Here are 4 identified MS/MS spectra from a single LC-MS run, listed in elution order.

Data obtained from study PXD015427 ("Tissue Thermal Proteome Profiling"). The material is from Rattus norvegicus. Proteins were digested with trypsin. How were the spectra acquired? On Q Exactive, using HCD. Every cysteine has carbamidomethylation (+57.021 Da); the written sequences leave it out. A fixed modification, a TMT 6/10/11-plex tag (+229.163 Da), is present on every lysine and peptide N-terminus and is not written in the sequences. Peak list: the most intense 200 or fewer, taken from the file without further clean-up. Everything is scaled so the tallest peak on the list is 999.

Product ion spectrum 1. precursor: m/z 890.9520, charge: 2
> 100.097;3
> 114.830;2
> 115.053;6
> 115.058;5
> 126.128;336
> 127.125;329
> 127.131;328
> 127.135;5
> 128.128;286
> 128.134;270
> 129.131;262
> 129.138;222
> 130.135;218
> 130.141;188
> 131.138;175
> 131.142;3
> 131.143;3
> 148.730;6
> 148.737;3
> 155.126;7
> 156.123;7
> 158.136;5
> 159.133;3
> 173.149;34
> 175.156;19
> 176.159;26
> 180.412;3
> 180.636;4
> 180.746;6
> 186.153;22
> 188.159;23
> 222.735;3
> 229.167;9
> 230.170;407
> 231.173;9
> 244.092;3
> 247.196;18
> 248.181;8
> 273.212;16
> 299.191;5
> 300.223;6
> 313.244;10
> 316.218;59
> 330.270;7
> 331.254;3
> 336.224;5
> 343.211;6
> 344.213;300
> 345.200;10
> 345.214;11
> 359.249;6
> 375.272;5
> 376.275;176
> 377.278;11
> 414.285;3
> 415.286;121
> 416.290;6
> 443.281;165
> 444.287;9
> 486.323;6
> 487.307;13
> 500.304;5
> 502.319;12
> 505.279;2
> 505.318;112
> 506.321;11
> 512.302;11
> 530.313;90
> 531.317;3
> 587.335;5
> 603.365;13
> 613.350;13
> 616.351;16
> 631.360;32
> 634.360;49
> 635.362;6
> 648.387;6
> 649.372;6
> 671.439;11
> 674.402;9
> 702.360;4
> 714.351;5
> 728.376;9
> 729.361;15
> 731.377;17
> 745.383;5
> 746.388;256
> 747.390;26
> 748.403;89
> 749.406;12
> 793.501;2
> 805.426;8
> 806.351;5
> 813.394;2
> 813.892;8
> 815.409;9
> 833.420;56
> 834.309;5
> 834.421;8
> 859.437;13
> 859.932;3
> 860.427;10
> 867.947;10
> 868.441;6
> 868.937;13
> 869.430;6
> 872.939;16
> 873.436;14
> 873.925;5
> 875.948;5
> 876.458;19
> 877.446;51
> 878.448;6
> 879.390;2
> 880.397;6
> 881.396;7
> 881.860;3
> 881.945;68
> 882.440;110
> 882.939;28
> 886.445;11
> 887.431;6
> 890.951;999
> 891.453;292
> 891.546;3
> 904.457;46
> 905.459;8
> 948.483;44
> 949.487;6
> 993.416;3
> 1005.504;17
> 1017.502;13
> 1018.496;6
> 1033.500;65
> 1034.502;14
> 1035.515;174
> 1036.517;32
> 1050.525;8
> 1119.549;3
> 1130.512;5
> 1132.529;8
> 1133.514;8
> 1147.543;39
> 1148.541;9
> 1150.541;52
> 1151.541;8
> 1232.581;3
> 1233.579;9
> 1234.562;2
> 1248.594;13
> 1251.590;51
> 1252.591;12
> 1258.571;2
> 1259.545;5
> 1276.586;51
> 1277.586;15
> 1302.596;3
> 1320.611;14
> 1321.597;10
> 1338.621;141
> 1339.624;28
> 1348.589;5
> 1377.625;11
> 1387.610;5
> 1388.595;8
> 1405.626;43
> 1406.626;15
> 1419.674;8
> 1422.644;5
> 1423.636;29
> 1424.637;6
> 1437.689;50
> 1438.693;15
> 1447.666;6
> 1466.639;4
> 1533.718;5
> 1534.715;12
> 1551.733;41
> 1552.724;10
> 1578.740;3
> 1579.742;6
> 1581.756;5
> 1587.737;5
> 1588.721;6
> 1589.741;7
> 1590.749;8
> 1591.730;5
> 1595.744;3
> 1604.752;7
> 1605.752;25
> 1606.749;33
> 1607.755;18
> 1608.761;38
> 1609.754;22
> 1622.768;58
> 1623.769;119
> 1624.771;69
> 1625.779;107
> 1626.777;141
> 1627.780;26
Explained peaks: y1 +K = 376.275 | y2 +E = 505.318 | y3 +E = 634.360 | y4 +N = 748.403 | y5 +E = 877.446 | y6 +A = 948.483 | y7 +S = 1035.515 | y8 +D = 1150.541 | y9 +T = 1251.590 | y10 +S = 1338.621 | y11 +V = 1437.689 | b1 +N = 344.213 | b2 +V = 443.281 | b3 +S = 530.313 | b4 +T = 631.360 | b5 +D = 746.388 | b6 +S = 833.420 | b7 +A = 904.457 | b8 +E = 1033.500 | b9 +N = 1147.543 | b10 +E = 1276.586 | b11 +E = 1405.626 | y1-17 = 359.249 | y2-18 = 487.307 | y3-18 = 616.351 | y4-17 = 731.377 | y5-18 = 859.437 | y5-17 = 860.427 | y7-18 = 1017.502 | y8-18 = 1132.529 | y8-17 = 1133.514 | y9-18 = 1233.579 | y9-17 = 1234.562 | y10-18 = 1320.611 | y10-17 = 1321.597 | y11-18 = 1419.674 | b3-18 = 512.302 | b4-18 = 613.350 | b5-18 = 728.376 | b5-17 = 729.361 | b6-18 = 815.409 | b7-18 = 886.445 | b7-17 = 887.431 | b9-17 = 1130.512 | b10-18 = 1258.571 | b11-18 = 1387.610 | b11-17 = 1388.595 | a1 = 316.218 | a2 = 415.286 | a3 = 502.319 | a4 = 603.365 | a6 = 805.426 | a7 = 876.458 | a8 = 1005.504 | a9 = 1119.549 | a10 = 1248.594 | a11 = 1377.625 | precursor-18^2 = 881.945 | precursor-17^2 = 882.440 | precursor^2 = 890.951 | internal EN = 244.092 | tag ion = 230.170 | reporter ion = 126.128 | reporter ion = 127.125 | reporter ion = 127.131 | reporter ion = 127.135 | reporter ion = 128.128 | reporter ion = 128.134 | reporter ion = 129.131 | reporter ion = 129.138 | reporter ion = 130.135 | reporter ion = 130.141 | reporter ion = 131.138 | reporter ion = 131.142 | reporter ion = 131.143 | tag ion 13C = 231.173 | b1 13C = 345.214 | y1 13C = 377.278 | a2 13C = 416.290 | b2 13C = 444.287 | y2 13C = 506.321 | b3 13C = 531.317 | y3 13C = 635.362 | b5 13C = 747.390 | y4 13C = 749.406 | b6 13C = 834.421 | y5 13C = 878.448 | precursor-17^2 13C = 882.939 | precursor^2 13C = 891.453 | b7 13C = 905.459 | y6 13C = 949.487 | y7-18 13C = 1018.496 | b8 13C = 1034.502 | y7 13C = 1036.517 | b9 13C = 1148.541 | y8 13C = 1151.541 | y9 13C = 1252.591 | b10 13C = 1277.586 | y10 13C = 1339.624 | b11 13C = 1406.626 | y11 13C = 1438.693
Ranking:
1. NVSTDSAENEEK: 99%

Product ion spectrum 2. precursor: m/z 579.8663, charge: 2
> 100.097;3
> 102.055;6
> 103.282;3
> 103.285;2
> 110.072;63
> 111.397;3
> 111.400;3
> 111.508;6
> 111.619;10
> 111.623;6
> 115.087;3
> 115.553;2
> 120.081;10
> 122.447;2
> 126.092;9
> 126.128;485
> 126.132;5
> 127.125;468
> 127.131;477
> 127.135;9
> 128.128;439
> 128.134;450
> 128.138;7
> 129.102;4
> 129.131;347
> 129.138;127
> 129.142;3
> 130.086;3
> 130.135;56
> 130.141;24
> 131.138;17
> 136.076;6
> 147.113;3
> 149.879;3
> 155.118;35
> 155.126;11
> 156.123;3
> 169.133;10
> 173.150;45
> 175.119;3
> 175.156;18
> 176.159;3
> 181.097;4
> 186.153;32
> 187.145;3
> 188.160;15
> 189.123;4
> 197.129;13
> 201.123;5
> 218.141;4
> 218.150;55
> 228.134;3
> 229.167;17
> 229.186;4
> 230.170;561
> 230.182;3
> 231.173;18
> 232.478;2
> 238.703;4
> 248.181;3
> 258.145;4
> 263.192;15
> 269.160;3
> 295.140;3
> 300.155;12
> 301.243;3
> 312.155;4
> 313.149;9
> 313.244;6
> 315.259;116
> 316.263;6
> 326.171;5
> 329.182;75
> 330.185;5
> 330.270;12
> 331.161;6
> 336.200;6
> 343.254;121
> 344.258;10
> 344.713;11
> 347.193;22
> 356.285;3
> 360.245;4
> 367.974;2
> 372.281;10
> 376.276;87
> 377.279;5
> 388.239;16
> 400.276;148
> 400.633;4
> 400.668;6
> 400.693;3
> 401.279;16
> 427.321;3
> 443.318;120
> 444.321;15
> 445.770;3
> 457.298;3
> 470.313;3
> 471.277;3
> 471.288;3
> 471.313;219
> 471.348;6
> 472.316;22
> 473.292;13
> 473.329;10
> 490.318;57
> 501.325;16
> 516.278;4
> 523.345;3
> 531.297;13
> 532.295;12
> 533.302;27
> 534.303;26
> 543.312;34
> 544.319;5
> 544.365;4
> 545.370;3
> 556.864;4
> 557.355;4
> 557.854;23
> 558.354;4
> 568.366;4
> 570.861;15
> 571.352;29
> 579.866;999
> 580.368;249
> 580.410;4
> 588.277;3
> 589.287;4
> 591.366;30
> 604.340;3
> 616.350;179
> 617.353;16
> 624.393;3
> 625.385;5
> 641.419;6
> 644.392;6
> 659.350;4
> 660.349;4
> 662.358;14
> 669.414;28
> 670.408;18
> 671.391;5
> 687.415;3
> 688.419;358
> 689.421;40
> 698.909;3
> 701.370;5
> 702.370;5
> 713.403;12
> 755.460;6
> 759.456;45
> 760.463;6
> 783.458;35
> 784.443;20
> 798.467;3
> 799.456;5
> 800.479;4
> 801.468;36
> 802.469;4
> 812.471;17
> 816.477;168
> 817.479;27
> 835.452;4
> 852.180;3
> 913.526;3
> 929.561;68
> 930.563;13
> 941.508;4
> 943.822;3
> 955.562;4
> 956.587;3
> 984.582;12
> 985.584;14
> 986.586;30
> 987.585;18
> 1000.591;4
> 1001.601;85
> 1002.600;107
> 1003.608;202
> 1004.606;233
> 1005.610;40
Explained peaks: y1 +K = 376.276 | y2 +N = 490.318 | y3 +T = 591.366 | y4 +P = 688.419 | y4^2 = 344.713 | y5 +A = 759.456 | y6 +G = 816.477 | b1 +L = 343.254 | b2 +G = 400.276 | b3 +A = 471.313 | b4 +P = 568.366 | b5 +T = 669.414 | b6 +N = 783.458 | y2-17 = 473.292 | y4-18 = 670.408 | y4-17 = 671.391 | y4-17^2 = 336.200 | y6-18 = 798.467 | y6-17 = 799.456 | a1 = 315.259 | a2 = 372.281 | a3 = 443.318 | a5 = 641.419 | a6 = 755.460 | precursor-18^2 = 570.861 | precursor-17^2 = 571.352 | precursor^2 = 579.866 | internal PTN-18 = 295.140 | internal PTN = 313.149 | tag ion = 230.170 | reporter ion = 126.128 | reporter ion = 126.132 | reporter ion = 127.125 | reporter ion = 127.131 | reporter ion = 127.135 | reporter ion = 128.128 | reporter ion = 128.134 | reporter ion = 128.138 | reporter ion = 129.131 | reporter ion = 129.138 | reporter ion = 129.142 | reporter ion = 130.135 | reporter ion = 130.141 | reporter ion = 131.138 | tag ion 13C = 231.173 | a1 13C = 316.263 | b1 13C = 344.258 | y1 13C = 377.279 | a3 13C = 444.321 | b3 13C = 472.316 | precursor^2 13C = 580.368 | y4 13C = 689.421 | y5 13C = 760.463 | y6 13C = 817.479
Ranking:
1. LGAPTNK: 99%

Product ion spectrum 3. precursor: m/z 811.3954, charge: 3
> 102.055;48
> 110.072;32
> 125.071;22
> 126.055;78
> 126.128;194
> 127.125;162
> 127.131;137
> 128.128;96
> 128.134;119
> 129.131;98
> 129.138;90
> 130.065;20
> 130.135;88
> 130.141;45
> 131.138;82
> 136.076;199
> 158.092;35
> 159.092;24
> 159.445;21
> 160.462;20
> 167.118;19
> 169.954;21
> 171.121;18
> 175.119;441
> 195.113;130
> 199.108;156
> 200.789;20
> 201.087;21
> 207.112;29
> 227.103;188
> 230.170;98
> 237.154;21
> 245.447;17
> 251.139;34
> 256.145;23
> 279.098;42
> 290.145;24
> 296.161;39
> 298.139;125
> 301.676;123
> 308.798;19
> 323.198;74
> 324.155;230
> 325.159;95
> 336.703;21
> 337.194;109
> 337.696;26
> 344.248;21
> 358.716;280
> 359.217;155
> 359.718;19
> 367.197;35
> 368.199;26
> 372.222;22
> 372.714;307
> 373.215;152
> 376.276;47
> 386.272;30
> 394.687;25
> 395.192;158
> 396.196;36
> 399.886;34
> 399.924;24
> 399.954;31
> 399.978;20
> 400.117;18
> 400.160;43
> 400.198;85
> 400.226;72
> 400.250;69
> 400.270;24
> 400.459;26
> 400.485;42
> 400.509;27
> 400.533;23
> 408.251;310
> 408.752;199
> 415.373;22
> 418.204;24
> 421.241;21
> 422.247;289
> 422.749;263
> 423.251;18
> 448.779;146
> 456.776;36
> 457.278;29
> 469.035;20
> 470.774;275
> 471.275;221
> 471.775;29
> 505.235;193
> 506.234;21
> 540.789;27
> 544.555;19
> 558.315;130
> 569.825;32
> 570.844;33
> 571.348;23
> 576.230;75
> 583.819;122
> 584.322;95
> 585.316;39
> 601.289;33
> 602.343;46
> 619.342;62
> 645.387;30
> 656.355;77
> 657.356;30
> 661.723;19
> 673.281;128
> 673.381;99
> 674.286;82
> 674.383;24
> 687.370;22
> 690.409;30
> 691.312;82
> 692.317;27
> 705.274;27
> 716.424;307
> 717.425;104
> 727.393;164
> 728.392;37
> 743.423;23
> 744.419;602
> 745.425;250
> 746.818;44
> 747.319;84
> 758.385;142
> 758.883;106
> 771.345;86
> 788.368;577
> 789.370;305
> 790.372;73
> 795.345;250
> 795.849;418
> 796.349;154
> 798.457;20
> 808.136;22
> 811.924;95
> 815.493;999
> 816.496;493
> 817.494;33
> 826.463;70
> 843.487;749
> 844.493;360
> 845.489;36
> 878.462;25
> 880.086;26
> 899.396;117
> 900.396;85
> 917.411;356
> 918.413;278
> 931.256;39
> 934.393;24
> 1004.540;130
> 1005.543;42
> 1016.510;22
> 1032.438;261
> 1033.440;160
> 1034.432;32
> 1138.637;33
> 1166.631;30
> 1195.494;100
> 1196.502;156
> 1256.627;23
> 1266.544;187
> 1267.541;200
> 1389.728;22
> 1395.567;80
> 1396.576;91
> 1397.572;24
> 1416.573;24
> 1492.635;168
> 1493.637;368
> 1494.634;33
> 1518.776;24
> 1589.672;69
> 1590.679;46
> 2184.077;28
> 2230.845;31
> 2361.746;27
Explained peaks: y1 +R = 175.119 | y2 +D = 290.145 | y3 +Q = 418.204 | y4 +S = 505.235 | y5 +W = 691.312 | y6 +P = 788.368 | y6^2 = 394.687 | y7 +E = 917.411 | y8 +D = 1032.438 | y9 +Y = 1195.494 | y10 +A = 1266.544 | y11 +E = 1395.567 | y12 +P = 1492.635 | y12^2 = 746.818 | y13 +P = 1589.672 | y13^2 = 795.345 | b1 +R = 386.272 | b2^2 +S = 237.154 | b3 +E = 602.343 | b3^2 = 301.676 | b4 +A = 673.381 | b4^2 = 337.194 | b5 +A = 744.419 | b5^2 = 372.714 | b6 +V = 843.487 | b6^2 = 422.247 | b7^2 +P = 470.774 | b9 +PE = 1166.631 | b9^2 = 583.819 | b10^2 +A = 619.342 | b12^2 +YD = 758.385 | y1-17 = 158.092 | y3-18 = 400.198 | y6-17 = 771.345 | y7-18 = 899.396 | b3-17 = 585.316 | b4-17 = 656.355 | b5-17 = 727.393 | b6-17 = 826.463 | a4 = 645.387 | a5 = 716.424 | a6 = 815.493 | a9 = 1138.637 | internal PP-28 = 167.118 | internal PP = 195.113 | internal PE-28 = 199.108 | internal EA = 201.087 | internal PE = 227.103 | internal YD = 279.098 | internal PEA = 298.139 | internal PPE = 324.155 | internal PPEA = 395.192 | internal PEAYD = 576.230 | internal PPEAYD = 673.281 | internal PEAYDE = 705.274 | immonium E = 102.055 | immonium Y = 136.076 | immonium W = 159.092 | tag ion = 230.170 | reporter ion = 126.128 | reporter ion = 127.125 | reporter ion = 127.131 | reporter ion = 128.128 | reporter ion = 128.134 | reporter ion = 129.131 | reporter ion = 129.138 | reporter ion = 130.135 | reporter ion = 130.141 | reporter ion = 131.138 | internal PPE 13C = 325.159 | b4^2 13C = 337.696 | b5^2 13C = 373.215 | internal PPEA 13C = 396.196 | b6^2 13C = 422.749 | b6^2 13C2 = 423.251 | b7^2 13C = 471.275 | b7^2 13C2 = 471.775 | y4 13C = 506.234 | b9^2 13C = 584.322 | b4-17 13C = 657.356 | internal PPEAYD 13C = 674.286 | b4 13C = 674.383 | y5 13C = 692.317 | a5 13C = 717.425 | b5-17 13C = 728.392 | b5 13C = 745.425 | b12^2 13C = 758.883 | y6 13C = 789.370 | y6 13C2 = 790.372 | y13^2 13C = 795.849 | y13^2 13C2 = 796.349 | a6 13C = 816.496 | a6 13C2 = 817.494 | b6 13C = 844.493 | b6 13C2 = 845.489 | y7-18 13C = 900.396 | y7 13C = 918.413 | y8 13C = 1033.440 | y10 13C = 1267.541 | y11 13C = 1396.576 | y11 13C2 = 1397.572 | y13 13C = 1590.679
Ranking:
1. RSEAAVPPEAYDEPWSQDR: 99%

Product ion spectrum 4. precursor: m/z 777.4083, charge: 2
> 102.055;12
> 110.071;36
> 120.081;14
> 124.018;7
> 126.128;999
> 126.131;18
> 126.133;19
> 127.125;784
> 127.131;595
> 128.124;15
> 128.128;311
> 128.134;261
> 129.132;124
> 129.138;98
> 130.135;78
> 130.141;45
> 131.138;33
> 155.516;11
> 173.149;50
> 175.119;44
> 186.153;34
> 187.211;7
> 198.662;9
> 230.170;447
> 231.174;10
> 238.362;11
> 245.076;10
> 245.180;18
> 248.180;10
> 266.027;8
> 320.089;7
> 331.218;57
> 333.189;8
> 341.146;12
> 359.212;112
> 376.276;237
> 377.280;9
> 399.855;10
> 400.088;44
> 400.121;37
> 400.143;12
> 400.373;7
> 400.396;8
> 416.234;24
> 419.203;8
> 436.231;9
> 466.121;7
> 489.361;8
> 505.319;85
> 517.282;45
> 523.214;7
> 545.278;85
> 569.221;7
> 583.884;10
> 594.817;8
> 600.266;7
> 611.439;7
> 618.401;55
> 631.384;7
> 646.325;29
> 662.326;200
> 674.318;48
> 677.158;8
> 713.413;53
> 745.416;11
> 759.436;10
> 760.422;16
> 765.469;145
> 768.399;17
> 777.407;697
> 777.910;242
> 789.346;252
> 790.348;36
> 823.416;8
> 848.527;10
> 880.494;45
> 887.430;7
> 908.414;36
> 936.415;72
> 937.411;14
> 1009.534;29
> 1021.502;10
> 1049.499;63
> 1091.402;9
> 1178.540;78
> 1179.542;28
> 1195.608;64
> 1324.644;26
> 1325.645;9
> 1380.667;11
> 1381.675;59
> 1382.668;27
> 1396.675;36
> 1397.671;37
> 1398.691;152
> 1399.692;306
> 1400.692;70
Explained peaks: y1 +K = 376.276 | y2 +E = 505.319 | y3 +L = 618.401 | y4 +F = 765.469 | y5 +D = 880.494 | y6 +E = 1009.534 | y8 +GE = 1195.608 | b1 +E = 359.212 | b2 +G = 416.234 | b3 +E = 545.278 | b4 +E = 674.318 | b5 +D = 789.346 | b6 +F = 936.415 | b7 +L = 1049.499 | b8 +E = 1178.540 | a1 = 331.218 | a3 = 517.282 | a4 = 646.325 | a6 = 908.414 | a7 = 1021.502 | precursor-18^2 = 768.399 | precursor^2 = 777.407 | internal ED = 245.076 | immonium E = 102.055 | immonium F = 120.081 | tag ion = 230.170 | reporter ion = 126.128 | reporter ion = 126.131 | reporter ion = 126.133 | reporter ion = 127.125 | reporter ion = 127.131 | reporter ion = 128.124 | reporter ion = 128.128 | reporter ion = 128.134 | reporter ion = 129.132 | reporter ion = 129.138 | reporter ion = 130.135 | reporter ion = 130.141 | reporter ion = 131.138 | tag ion 13C = 231.174 | y1 13C = 377.280 | precursor^2 13C = 777.910 | b5 13C = 790.348 | b6 13C = 937.411 | b8 13C = 1179.542
Ranking:
1. EGEEDFLEK: 99%